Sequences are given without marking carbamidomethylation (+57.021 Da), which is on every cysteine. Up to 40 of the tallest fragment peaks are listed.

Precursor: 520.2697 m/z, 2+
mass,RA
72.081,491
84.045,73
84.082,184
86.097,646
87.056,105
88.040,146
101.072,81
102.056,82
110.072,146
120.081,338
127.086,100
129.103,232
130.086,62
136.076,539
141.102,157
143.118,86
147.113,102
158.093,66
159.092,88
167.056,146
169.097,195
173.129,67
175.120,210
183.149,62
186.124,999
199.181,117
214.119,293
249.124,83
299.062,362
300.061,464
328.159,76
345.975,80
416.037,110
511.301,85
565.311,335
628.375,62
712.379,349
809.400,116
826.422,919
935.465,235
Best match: NVNFGYGIR (secure, 99%)
Mods: none
Molecular formula: C47H70N14O13
Intensity explained: 60%
Cleavages seen: 4 of 8
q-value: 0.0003
Species: Sordaria macrospora
Residues whose order the peaks leave open: N1-V2, G5-I8
Ions assigned:
Imm-V: 72.081
Imm-L/I: 86.097
a1: 87.056
Imm-F: 120.081
Imm-Y: 136.076
y1-NH3: 158.093
y1: 175.120
a2: 186.124
b2: 214.119
b3: 328.159
y5: 565.311
y6: 712.379
y7-NH3: 809.400
y7: 826.422

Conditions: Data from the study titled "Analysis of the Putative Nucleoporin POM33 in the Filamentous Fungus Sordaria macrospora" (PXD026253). Origin (species): Sordaria macrospora. Sample details: material: mycelium; medium: biomalt maize medium (BMM), liquid; time: 3 days growth; extract: anti-TagRFP-T pulldown, in-gel tryptic digest. Protease: trypsin. Which instrument? Q Exactive HF. These are deconvoluted peaks, so an ion of higher charge, the precursor included, can appear at its 1+ m/z.